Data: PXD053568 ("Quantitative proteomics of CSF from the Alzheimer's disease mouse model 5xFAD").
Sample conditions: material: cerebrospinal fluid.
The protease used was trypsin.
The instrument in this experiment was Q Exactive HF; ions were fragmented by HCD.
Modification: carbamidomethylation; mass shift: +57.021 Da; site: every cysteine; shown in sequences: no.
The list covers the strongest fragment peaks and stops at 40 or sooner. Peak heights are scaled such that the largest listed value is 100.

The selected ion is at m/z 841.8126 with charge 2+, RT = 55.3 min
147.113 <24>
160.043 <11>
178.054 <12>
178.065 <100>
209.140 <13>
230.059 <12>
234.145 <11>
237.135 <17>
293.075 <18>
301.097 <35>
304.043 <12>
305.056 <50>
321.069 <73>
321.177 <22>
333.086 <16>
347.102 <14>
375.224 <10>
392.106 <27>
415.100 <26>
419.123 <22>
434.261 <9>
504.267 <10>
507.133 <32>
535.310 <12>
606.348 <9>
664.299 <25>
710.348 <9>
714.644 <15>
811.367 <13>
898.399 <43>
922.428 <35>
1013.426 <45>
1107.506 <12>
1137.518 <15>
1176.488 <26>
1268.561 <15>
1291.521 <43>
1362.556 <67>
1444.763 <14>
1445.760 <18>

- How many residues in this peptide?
  The peptide has 13 residues.

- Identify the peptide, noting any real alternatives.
  CCADYDSFCEEVK
Assignment confidence: very high, 99%

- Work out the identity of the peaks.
  147.113: y1
293.075: a2
321.069: b2
347.102: CAD internal
375.224: y3
392.106: b3
419.123: CEE internal
504.267: y4
507.133: b4
664.299: y5
811.367: y6
898.399: y7
1013.426: y8
1176.488: y9
1291.521: y10
1362.556: y11

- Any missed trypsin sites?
  There are none.

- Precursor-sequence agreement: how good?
  Error +2.9 ppm vs. calculated m/z 841.8102.

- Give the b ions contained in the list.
  b2, b3 and b4.